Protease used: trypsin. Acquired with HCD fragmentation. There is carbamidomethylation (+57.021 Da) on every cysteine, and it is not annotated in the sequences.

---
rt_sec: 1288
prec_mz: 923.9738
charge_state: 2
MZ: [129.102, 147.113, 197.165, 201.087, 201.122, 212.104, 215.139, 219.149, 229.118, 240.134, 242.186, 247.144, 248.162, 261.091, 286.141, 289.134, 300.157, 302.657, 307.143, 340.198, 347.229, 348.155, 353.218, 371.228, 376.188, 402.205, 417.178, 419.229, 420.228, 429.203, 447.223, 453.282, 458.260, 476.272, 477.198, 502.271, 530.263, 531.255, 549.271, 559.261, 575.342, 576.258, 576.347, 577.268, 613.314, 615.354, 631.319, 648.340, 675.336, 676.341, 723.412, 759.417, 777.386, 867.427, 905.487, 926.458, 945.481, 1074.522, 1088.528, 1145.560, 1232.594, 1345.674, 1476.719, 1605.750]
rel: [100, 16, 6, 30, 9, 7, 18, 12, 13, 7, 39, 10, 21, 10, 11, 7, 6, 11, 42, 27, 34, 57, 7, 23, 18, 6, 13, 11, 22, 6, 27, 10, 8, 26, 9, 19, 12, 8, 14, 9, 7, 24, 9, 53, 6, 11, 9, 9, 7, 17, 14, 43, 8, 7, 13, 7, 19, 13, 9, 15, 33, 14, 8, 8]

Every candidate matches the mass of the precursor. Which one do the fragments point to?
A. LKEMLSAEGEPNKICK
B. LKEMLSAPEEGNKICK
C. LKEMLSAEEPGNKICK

A

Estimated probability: 0.99
Fragment annotation: 129.102 (y1-H2O) | 147.113 (y1) | 242.186 (b2) | 289.134 (y2-H2O) | 307.143 (y2) | 340.198 (int PNK) | 353.218 (b3-H2O) | 371.228 (b3) | 420.228 (y3) | 453.282 (int PNKI) | 502.271 (b4) | 613.314 (int PNKIC) | 615.354 (b5) | 759.417 (y6) | 867.427 (y15++) | 945.481 (y8) | 1074.522 (y9) | 1088.528 (b10) | 1145.560 (y10) | 1232.594 (y11) | 1345.674 (y12) | 1476.719 (y13) | 1605.750 (y14)